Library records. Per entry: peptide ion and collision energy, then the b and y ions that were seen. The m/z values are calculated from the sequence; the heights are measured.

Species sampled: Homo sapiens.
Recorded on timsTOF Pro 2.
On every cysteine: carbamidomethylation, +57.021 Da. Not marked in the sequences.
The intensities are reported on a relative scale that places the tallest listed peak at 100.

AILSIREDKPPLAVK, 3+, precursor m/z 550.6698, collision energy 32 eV
298.2125 41 b3
498.7899 30 y9^2
527.3552 40 y5
610.8535 11 b11^2
624.4079 25 y6
633.3824 49 y11^2
676.8984 100 y12^2
733.4405 22 y13^2
1265.7576 11 y11

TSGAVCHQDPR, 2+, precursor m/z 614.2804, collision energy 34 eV
246.1084 11 b3
272.1717 100 y2
317.1456 28 b4
387.1987 22 y3
416.2140 41 b5
515.2573 26 y4
576.2446 12 b6
652.3162 37 y5
713.3035 19 b7
812.3468 5 y6
911.4152 6 y7
956.3890 23 b9

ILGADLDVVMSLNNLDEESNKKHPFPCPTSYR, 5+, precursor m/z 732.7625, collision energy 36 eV
440.7027 63 y7^2
470.2609 46 b5
526.2620 35 y4
562.7633 54 y9^2
583.3450 13 b6
623.3148 77 y5
631.2928 100 y10^2
698.3719 27 b7
797.4404 35 b8
859.9252 65 y14^2
880.3982 28 y7
896.5088 29 b9
924.4465 69 y15^2
1046.4813 24 y17^2
1124.5193 52 y9
1160.0448 42 y19^2
1217.0663 98 y20^2
1261.5782 75 y10
1273.6083 54 y21^2

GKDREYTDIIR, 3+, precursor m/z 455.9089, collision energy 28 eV
288.2030 29 y2
293.6508 52 b5^2
375.1825 24 b6^2
401.2871 35 y3
425.7063 29 b7^2
457.2518 33 b4
483.2198 22 b8^2
516.3140 78 y4
533.2880 42 y8^2
586.2944 20 b5
590.8015 100 y9^2
617.3617 16 y5
654.8489 7 y10^2
749.3577 38 b6
780.4250 58 y6

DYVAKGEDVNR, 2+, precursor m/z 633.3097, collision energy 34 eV
279.0975 39 b2
378.1660 84 b3
449.2031 100 b4
503.2572 38 y4
632.2998 38 y5
634.3195 39 b6
689.3213 82 y6
817.4163 38 y7
888.4534 62 y8
987.5218 20 y9

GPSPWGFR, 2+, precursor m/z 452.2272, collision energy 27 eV
242.1135 12 b3
339.1663 7 b4
379.2088 100 y3
565.2881 90 y4
662.3409 54 y5
749.3729 70 y6

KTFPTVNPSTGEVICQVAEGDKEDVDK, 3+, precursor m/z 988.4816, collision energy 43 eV
377.2183 26 b3
474.2711 46 b4
553.2540 17 y10^2
666.8175 100 y12^2
674.3872 45 b6
733.3727 7 y6
736.3932 45 b14^2
746.8328 38 y13^2
788.4301 23 b7
880.4378 16 b16^2
905.4211 35 y8
929.9720 7 b17^2
972.5149 26 b9
1088.5073 17 y20^2
1105.5007 18 y10
1145.5288 40 y21^2
1204.5692 48 y11
1259.6266 34 b12
1294.1133 8 y24^2
1302.1183 27 b24^2
1367.6475 37 y25^2
1471.7792 19 b14

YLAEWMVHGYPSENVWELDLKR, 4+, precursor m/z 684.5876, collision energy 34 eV
277.1547 55 b2
416.2980 50 y3
477.2344 27 b4
480.2691 38 y7^2
529.8033 77 y8^2
531.3250 57 y4
644.4090 96 y5
743.3884 59 y12^2
773.4516 55 y6
824.9201 19 y13^2
853.4308 49 y14^2
959.5309 100 y7
971.4945 9 y16^2
1030.4814 33 b8
1037.0148 74 y17^2
1058.5994 9 y8
1087.5029 11 b9
1160.5226 55 b19^2
1172.6422 23 y9
1250.5663 34 b10
1485.7697 75 y12

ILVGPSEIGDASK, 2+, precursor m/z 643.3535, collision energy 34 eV
227.1754 30 b2
305.1819 44 y3
326.2438 19 b3
383.2653 7 b4
420.2089 33 y4
477.2303 58 y5
590.3144 68 y6
719.3570 6 y7
806.3890 55 y8
903.4418 40 y9
960.4633 100 y10
1059.5317 15 y11
1172.6157 7 y12

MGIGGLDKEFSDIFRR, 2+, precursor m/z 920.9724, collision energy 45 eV
529.2803 67 b6
591.3726 100 y4
644.3073 40 b7
940.4999 42 y7
1197.6375 78 y9
1250.5721 61 b12
1666.8258 14 b15

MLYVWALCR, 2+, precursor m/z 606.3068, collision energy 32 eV
245.1318 27 b2
335.1496 67 y2
408.1952 29 b3
448.2337 17 y3
519.2708 17 y4
705.3501 100 y5
804.4185 37 y6
967.4818 67 y7
1080.5659 39 y8